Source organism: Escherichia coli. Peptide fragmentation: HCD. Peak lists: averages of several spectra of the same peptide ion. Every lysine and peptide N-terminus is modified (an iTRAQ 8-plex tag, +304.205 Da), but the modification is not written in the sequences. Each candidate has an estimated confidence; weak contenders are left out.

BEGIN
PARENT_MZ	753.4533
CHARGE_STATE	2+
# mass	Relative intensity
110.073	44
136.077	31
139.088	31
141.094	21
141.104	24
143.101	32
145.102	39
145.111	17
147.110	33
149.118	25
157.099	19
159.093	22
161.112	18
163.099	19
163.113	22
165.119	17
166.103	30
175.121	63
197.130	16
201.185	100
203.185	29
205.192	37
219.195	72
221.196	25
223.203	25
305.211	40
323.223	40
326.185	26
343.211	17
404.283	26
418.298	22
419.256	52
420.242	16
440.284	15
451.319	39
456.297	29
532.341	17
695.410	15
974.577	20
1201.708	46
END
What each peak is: {"y1+ +R": 175.12, "y3+ +PA": 343.21, "y4+ +L": 456.30, "y8+": 974.58, "b1+ +N": 419.26, "b2+ +I": 532.34, "b3+ +Y": 695.41, "y3-NH3+": 326.19, "imm(Y)": 136.08, "cleaved tag": 305.21}
Peptide candidates:
1. NIYLIELPAR	0.99
Calculated mass: 1504.8920 Da; Intensity explained: 25%; Order not fixed by the main ion series: L4-E6, P8-A9